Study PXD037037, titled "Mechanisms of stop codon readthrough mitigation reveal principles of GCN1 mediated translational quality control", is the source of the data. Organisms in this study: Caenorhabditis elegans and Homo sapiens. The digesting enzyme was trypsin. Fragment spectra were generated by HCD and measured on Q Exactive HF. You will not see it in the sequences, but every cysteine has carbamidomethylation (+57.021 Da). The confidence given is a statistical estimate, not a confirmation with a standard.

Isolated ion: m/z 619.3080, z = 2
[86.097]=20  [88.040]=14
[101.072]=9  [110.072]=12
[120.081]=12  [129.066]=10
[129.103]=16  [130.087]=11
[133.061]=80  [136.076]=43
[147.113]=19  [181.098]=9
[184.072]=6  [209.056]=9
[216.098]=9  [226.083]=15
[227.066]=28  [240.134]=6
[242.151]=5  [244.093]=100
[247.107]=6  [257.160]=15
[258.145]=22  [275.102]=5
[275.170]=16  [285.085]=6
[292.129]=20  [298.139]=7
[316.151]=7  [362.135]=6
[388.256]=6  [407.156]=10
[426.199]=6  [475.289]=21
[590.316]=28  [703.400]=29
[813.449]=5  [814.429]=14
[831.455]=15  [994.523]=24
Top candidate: DQYQIDSIQK
Match probability: 99%
PTMs: none
Precursor error: +2.3 ppm
Explained intensity: 75%
Backbone bonds with an ion: 8 of 9
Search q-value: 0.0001
Protein: DUF3810 domain-containing protein (C23H3.2, H2KYX4)
Residues: 240-249
Neutral mass: 1236.601 Da
Fragment ions:
[86.097]=20(immonium L/I)  [88.040]=14(a1)
[101.072]=9(immonium Q)  [110.072]=12(unassigned)
[120.081]=12(unassigned)  [129.066]=10(unassigned)
[129.103]=16(y1-H2O)  [130.087]=11(y1-NH3)
[133.061]=80(unassigned)  [136.076]=43(immonium Y)
[147.113]=19(y1)  [181.098]=9(unassigned)
[184.072]=6(unassigned)  [209.056]=9(unassigned)
[216.098]=9(a2)  [226.083]=15(b2-H2O)
[227.066]=28(b2-NH3)  [240.134]=6(unassigned)
[242.151]=5(QI internal)  [244.093]=100(b2)
[247.107]=6(unassigned)  [257.160]=15(y2-H2O)
[258.145]=22(y2-NH3)  [275.102]=5(unassigned)
[275.170]=16(y2)  [285.085]=6(unassigned)
[292.129]=20(QY internal)  [298.139]=7(IDS-H2O internal)
[316.151]=7(IDS internal)  [362.135]=6(unassigned)
[388.256]=6(y3)  [407.156]=10(b3)
[426.199]=6(unassigned)  [475.289]=21(y4)
[590.316]=28(y5)  [703.400]=29(y6)
[813.449]=5(y7-H2O)  [814.429]=14(y7-NH3)
[831.455]=15(y7)  [994.523]=24(y8)